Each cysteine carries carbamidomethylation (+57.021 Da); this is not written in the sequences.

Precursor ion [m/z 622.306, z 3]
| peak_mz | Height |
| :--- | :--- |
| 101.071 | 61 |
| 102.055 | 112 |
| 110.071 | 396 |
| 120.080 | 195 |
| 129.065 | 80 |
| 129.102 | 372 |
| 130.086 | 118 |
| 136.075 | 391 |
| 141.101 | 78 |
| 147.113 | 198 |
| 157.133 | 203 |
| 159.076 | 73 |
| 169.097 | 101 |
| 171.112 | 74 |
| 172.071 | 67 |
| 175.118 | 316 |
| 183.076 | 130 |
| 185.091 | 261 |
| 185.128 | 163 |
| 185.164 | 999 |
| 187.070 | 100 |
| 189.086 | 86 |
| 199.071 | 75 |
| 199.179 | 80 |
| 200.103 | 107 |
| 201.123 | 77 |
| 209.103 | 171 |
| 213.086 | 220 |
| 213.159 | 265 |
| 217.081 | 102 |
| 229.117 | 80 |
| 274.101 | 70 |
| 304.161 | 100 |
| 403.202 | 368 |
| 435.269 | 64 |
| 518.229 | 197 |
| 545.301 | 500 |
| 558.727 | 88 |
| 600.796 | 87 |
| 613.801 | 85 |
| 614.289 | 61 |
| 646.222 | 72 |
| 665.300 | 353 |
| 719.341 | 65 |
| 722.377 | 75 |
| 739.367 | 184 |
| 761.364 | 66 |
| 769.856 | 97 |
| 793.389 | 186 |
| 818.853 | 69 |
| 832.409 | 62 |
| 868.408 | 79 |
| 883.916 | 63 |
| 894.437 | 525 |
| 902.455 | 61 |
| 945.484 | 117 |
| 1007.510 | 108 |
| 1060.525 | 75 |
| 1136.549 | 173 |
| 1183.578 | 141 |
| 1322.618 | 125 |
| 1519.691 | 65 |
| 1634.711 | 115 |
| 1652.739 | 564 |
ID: VLDTNGEEITKFDNNR (very high)
Modified residues: none
Molecular formula: C78H125N23O30
Calculated mass: 1863.8963 Da
Explained intensity: 51%
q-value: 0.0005
Precursor neutral mass: 1863.896 Da
Marked peaks: {"y_1": 175.118, "y_3": 403.202, "y_4": 518.229, "y_5": 665.300, "y_6": 793.389, "y_7": 894.437, "y_8": 1007.510, "y_9": 1136.549, "y_11": 1322.618, "y_14": 1652.739, "b_2": 213.159, "b_11(2+)": 600.796, "y_13-H2O": 1519.691, "y_14-H2O": 1634.711, "b_11-NH3": 1183.578, "a_2": 185.164, "internal GE-CO": 159.076, "internal NG": 172.071, "internal GE": 187.070, "internal DT-CO": 189.086, "internal DT-H2O": 199.071, "internal LD-CO": 201.123, "internal DT": 217.081, "internal LD": 229.117, "immonium E": 102.055, "immonium F": 120.080}

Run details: The proteins underwent trypsin digestion. For these measurements the instrument was Q Exactive. Fragments with a clear isotope pattern were recalculated as singly charged ions.